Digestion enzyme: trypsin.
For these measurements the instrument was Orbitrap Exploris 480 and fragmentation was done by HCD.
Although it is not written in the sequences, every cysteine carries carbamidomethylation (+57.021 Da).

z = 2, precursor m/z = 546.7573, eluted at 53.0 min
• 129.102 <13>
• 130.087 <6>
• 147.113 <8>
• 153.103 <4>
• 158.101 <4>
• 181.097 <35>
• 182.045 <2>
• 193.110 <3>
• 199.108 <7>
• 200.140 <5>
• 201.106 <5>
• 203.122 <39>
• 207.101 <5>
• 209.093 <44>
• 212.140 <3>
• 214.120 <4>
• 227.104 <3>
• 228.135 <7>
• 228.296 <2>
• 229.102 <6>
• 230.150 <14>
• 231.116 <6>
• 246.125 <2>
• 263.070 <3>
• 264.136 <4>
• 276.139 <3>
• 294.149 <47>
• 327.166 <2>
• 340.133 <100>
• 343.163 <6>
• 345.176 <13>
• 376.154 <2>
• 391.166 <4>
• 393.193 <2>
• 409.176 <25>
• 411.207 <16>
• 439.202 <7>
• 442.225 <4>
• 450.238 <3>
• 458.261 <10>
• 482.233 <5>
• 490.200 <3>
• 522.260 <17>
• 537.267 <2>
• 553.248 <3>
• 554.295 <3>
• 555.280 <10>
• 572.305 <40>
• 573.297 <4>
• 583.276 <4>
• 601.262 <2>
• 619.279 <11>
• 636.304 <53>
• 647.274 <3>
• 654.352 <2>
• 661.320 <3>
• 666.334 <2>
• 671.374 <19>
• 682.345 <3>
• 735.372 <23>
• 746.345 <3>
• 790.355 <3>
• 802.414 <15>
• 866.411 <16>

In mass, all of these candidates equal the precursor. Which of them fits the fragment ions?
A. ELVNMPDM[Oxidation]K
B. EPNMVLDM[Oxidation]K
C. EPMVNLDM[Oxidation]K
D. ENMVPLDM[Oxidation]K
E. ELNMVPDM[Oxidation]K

EPMVNLDM[Oxidation]K, candidate C. The b and y ion matches total 5 for A, 7 for B, 9 for C, 5 for D and 4 for E.

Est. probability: 99%
Peak labels: y1-H2O 129.102 | y1-NH3 130.087 | y1 147.113 | a2 199.108 | NL-CO internal 200.140 | PM-CO internal 201.106 | MV-CO internal 203.122 | b2-H2O 209.093 | VN internal 214.120 | b2 227.104 | NL internal 228.135 | PM internal 229.102 | y2-CH4SO 230.150 | MV internal 231.116 | DM[Oxidation] internal 263.070 | y2-H2O 276.139 | y2 294.149 | b3-H2O 340.133 | NLD internal 343.163 | y3-CH4SO 345.176 | LDM[Oxidation] internal 376.154 | y3-H2O 391.166 | y3 409.176 | b4-H2O 439.202 | y8-CH4SO++ 450.238 | y4-CH4SO 458.261 | y8++ 482.233 | NLDM[Oxidation] internal 490.200 | y4 522.260 | b5-H2O 553.248 | y5-CH4SO 572.305 | y5-NH3 619.279 | y5 636.304 | b6-H2O 666.334 | y6-CH4SO 671.374 | y6 735.372 | y7-CH4SO 802.414 | y7 866.411